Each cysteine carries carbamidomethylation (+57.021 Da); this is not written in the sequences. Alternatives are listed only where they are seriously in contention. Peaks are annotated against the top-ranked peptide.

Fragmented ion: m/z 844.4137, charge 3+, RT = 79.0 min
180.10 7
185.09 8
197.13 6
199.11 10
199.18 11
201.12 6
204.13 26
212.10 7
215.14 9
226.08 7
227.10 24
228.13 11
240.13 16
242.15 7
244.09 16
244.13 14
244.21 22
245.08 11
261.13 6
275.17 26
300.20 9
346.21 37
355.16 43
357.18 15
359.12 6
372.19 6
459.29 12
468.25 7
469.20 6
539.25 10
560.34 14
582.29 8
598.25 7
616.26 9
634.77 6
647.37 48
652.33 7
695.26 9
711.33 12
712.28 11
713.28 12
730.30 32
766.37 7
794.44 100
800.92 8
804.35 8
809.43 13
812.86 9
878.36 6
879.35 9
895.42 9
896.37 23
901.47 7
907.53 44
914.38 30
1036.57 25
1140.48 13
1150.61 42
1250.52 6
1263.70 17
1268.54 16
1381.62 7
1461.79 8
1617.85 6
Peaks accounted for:
y2+ 204.13
y3+ 275.17
y4+ 346.21
y5+ 459.29
y6+ 560.34
y7+ 647.37
y8+ 794.44
y9+ 907.53
y10+ 1036.57
y11+ 1150.61
y12+ 1263.70
y15+ 1617.85
y15++ 809.43
y17++ 901.47
b3+ 372.19
b5+ 616.26
b6+ 730.30
b8+ 914.38
b10+ 1140.48
b11+ 1268.54
b11++ 634.77
b12+ 1381.62
b14++ 812.86
y15-NH3++ 800.92
b2-H2O+ 240.13
b3-NH3+ 355.16
b4-H2O+ 469.20
b5-H2O+ 598.25
b6-NH3+ 713.28
b8-H2O+ 896.37
b11-H2O+ 1250.52
b14-NH3++ 804.35
internal PS 185.09
internal TI-H2O 197.13
internal PE-CO 199.11
internal NP 212.10
internal TI 215.14
internal EN-H2O 226.08
internal PE 227.10
internal LN 228.13
internal QL 242.15
internal EN 244.09
internal DE 245.08
internal LNE 357.18
internal NDE 359.12
internal PEQL 468.25
internal PSPEQ 539.25
internal PEQLN 582.29
internal PSPEQL 652.33
internal PEQLNE 711.33
Proposed peptides: {"EKNDENPSPEQLNEIFSTIAAGK": "99%"}
PTMs: none | Formula: C108H171N29O41 | Monoisotopic mass: 2530.2187 Da | Mass error: +0.2 ppm | Backbone bonds with an ion: 16 of 22 | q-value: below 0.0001 | Organism: Entamoeba histolytica | Neutral mass: 2530.219 Da | Order not fixed by the main ion series: E1-N3, D4-E5, P7-S8, P9-E10, G22-K23

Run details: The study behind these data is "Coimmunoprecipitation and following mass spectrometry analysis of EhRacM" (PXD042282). This one is from Entamoeba histolytica HM-1:IMSS. Recorded for this sample: strain: HM-1:IMSS; material: trophozoites; genotype: HA-EhRacM overexpression; treatment: DSP crosslinking; medium: BIS medium; extract: anti-HA co-immunoprecipitation eluate. Digested with trypsin. The mass spectrometer used for acquisition was Orbitrap Fusion Lumos.